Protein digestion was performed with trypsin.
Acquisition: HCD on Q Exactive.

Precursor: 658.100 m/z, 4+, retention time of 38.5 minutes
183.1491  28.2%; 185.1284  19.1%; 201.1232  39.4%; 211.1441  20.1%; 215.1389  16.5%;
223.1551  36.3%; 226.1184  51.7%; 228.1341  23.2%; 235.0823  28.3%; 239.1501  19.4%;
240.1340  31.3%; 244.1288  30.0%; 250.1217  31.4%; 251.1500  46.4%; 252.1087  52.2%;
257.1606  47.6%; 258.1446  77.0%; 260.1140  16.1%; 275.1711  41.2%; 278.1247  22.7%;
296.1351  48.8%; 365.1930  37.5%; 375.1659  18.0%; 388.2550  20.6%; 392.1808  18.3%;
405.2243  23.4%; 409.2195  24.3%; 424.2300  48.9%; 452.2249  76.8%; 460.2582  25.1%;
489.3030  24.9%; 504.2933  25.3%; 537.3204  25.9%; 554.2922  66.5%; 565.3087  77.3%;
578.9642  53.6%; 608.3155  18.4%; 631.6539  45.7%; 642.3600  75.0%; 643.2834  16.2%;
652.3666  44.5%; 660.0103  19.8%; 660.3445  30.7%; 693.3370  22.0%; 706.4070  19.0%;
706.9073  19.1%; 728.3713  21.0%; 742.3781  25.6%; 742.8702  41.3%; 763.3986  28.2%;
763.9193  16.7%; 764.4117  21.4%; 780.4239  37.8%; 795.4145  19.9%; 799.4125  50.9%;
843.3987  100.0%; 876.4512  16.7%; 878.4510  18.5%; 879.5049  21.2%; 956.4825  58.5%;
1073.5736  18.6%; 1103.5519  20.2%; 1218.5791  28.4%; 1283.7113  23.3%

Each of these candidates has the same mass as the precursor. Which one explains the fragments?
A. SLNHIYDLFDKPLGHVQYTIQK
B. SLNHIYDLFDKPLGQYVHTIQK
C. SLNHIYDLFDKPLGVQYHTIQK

A = SLNHIYDLFDKPLGHVQYTIQK.

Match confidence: 0.99
Annotation: b7 at 843.3987, b5 at 565.3087, y2-NH3 at 258.1446, b4 at 452.2249, y11²⁺ at 642.3600, b8 at 956.4825, int(NH) at 252.1087, a4 at 424.2300, y2-H2O at 257.1606, int(HI) at 251.1500, y5 at 652.3666, y2 at 275.1711, b2 at 201.1232, y6 at 780.4239, int(LNH) at 365.1930, int(HI-CO) at 223.1551, b17³⁺ isotope at 660.3445, int(DK) at 244.1288, b10 at 1218.5791, int(PL-CO) at 183.1491, y6-NH3 at 763.3986, int(PLGHV) at 504.2933, y4 at 489.3030, int(PLGH) at 405.2243, y11 at 1283.7113, int(LN) at 228.1341, b6 at 728.3713, y3 at 388.2550, b9 at 1103.5519, int(PL) at 211.1441, b17³⁺ at 660.0103, y12²⁺ isotope at 706.9073, y12²⁺ at 706.4070, y9 at 1073.5736, int(IYD) at 392.1808, y13²⁺ at 763.9193, int(TI) at 215.1389